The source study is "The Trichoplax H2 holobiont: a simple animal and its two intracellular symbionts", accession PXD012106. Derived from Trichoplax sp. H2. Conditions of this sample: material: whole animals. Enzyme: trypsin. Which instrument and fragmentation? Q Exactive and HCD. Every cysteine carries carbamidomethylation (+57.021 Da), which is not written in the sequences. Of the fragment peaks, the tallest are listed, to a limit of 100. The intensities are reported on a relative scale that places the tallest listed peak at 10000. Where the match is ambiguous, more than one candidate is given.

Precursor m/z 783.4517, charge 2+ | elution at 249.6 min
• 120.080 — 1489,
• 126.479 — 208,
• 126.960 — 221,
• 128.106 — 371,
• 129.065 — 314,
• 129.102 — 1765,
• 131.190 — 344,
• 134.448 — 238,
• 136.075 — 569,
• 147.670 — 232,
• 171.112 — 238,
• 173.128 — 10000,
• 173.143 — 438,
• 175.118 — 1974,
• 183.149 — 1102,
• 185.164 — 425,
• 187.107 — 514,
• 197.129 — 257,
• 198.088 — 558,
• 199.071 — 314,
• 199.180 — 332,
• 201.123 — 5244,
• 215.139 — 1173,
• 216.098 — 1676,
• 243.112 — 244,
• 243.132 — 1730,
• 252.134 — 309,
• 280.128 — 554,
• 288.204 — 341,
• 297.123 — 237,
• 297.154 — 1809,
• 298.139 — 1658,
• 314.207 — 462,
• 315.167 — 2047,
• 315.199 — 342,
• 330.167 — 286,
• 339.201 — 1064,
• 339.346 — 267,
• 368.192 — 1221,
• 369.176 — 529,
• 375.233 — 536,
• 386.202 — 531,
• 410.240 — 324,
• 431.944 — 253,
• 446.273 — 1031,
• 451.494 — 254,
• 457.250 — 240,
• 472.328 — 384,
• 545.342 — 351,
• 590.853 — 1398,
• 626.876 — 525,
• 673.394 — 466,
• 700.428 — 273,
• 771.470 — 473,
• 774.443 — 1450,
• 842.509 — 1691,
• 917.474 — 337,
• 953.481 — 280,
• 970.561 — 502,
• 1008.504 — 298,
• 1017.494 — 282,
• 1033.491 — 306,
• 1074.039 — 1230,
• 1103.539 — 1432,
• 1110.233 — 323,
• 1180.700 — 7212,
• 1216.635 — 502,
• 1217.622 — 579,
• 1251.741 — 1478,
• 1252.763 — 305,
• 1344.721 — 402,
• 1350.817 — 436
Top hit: QSVAPLQAAEVAIIR (confident)
PTMs: none
Chemical formula: C69H120N20O21
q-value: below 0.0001
Protein match: AAA+ ATPase domain-containing protein (TRIADDRAFT_20411, B3RPT9)
Observed mass: 1564.889 Da
Residues the ladder does not order: Q1-S2, P5-L6, E10-V11, A12-I13
Peak labels: 171.112 is internal VA; 175.118 is y1; 187.107 is internal SV; 198.088 is b2-H2O; 199.071 is b2-NH3; 216.098 is b2; 288.204 is y2; 297.154 is b3-H2O; 298.139 is b3-NH3; 315.167 is b3; 339.201 is internal PLQ; 368.192 is b4-H2O; 369.176 is b4-NH3; 386.202 is b4; 410.240 is internal APLQ; 472.328 is y4; 590.853 is y11^2; 700.428 is y6; 771.470 is y7; 774.443 is parent-H2O^2; 842.509 is y8; 970.561 is y9; 1180.700 is y11; 1251.741 is y12; 1350.817 is y13
Further peaks fit a co-eluting peptide: TVLESLDDEKLADNEQVASLR, charge 3, m/z 782.40; its peaks: 201.123 is b2; 314.207 is b3; 375.233 is y3; 446.273 is y4; 545.342 is y5; 673.394 is y6